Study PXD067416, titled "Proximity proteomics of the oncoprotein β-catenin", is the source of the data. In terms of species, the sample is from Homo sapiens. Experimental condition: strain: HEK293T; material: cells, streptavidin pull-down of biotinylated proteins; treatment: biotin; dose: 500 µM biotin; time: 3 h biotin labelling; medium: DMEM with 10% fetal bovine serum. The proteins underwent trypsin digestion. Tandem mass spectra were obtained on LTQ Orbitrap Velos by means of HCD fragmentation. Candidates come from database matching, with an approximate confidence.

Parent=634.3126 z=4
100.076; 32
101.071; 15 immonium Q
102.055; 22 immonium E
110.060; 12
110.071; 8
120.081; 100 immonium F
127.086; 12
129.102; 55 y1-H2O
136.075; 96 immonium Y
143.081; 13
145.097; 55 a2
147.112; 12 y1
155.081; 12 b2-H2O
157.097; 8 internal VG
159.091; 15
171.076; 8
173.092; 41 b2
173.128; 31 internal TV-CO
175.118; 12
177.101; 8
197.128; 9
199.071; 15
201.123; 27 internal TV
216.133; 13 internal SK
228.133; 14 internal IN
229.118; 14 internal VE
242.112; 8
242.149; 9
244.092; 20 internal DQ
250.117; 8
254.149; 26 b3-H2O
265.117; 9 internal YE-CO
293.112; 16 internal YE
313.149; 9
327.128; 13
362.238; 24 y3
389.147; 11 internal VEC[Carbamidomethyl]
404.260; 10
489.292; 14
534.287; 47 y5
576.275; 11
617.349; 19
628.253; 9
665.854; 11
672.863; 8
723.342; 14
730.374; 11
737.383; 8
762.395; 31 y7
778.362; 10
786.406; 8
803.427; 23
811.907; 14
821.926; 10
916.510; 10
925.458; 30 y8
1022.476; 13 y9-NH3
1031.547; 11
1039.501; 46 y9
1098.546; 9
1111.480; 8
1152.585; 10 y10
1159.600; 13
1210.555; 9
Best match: ATVEC[Carbamidomethyl]VKDQFGFINYEVGDSKK
P(correct): 90%
Next best: n/a
Monoisotopic mass: 2533.2159 Da
Precursor mass error: +2.1 ppm
Explained intensity: 65%
Cleavages seen: 8 of 21
From protein: Cold shock domain-containing protein E1 (CSDE1, O75534)
Position in protein: 676-697
Species: Homo sapiens